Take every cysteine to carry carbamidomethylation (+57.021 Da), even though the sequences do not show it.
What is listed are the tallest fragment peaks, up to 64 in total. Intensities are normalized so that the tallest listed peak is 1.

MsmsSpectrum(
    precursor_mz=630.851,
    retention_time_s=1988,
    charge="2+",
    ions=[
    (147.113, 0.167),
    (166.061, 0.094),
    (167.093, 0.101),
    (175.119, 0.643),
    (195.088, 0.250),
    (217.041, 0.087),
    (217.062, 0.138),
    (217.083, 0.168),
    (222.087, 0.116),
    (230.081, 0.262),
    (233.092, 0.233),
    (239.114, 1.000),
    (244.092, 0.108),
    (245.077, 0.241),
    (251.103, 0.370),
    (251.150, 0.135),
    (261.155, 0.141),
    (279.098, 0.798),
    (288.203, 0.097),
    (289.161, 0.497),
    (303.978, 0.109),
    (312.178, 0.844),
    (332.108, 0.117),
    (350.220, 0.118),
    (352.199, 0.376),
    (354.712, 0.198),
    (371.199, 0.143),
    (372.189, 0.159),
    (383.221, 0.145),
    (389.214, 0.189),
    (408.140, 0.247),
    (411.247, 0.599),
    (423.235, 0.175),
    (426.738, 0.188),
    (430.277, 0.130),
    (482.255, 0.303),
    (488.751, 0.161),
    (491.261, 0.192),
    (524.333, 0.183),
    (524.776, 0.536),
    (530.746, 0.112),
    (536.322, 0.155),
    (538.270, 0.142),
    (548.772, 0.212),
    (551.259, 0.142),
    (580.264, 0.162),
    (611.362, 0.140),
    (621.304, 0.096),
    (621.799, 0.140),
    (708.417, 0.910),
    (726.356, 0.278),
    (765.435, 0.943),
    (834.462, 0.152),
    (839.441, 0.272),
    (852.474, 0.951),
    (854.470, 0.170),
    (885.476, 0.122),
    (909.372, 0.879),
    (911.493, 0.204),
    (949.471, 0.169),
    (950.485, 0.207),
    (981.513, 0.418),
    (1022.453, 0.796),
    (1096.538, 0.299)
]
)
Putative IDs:
1. VLHGSTVASVYK (high, 99%)
Modifications: none
Molecular formula: C57H93N15O17
Theoretical neutral mass: 1259.6874 Da
Explained intensity: 22%
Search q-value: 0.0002
Source protein: Paraoxonase (PON1, Q2KIW1)
Position in protein: 327-338
Organism: Bos taurus
Residues whose order the peaks leave open: V1-L2, S5-A8, V10-Y11
Assigned peaks: y1 (147.113), b6-H2O++ (289.161), b3 (350.220), b8++ (383.221), b9++ (426.738), y10++ (524.776), b8 (765.435), b9-H2O (834.462), b9 (852.474), y8 (854.470), y9 (911.493)

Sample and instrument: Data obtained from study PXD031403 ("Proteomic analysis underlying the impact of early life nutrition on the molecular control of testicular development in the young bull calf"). The sample was obtained from Bos taurus. Recorded for this sample: material: testes parenchyma. Proteolytic enzyme: trypsin. These are HCD spectra acquired on Q Exactive.